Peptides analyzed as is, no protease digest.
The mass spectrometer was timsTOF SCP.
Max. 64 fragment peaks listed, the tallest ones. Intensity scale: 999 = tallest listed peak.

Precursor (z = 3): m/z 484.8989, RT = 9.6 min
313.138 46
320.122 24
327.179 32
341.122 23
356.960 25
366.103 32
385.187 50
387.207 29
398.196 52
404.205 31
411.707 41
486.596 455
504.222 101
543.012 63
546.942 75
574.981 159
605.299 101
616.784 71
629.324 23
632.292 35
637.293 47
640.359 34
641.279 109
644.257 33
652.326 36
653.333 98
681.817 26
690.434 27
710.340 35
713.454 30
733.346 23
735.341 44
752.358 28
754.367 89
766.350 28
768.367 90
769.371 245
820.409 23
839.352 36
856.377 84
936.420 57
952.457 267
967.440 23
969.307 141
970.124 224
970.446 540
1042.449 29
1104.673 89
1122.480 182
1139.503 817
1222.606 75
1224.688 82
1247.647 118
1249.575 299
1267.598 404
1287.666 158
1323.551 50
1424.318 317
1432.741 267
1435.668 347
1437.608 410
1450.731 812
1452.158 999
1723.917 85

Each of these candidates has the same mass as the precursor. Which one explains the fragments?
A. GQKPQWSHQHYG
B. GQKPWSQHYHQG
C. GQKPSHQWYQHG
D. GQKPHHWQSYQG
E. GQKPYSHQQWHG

B; GQKPWSQHYHQG. Totals of matched b and y ions: 5 for A, 7 for B, 4 for C, 4 for D and 3 for E.

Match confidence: 99%
Explained peaks: {"504.222": "y4", "641.279": "y5", "856.377": "y7", "1042.449": "y8", "1139.503": "y9", "1267.598": "y10", "1249.575": "b10", "839.352": "y7-NH3", "1122.480": "y9-NH3", "398.196": "b7-NH3 2+", "616.784": "b10-NH3 2+"}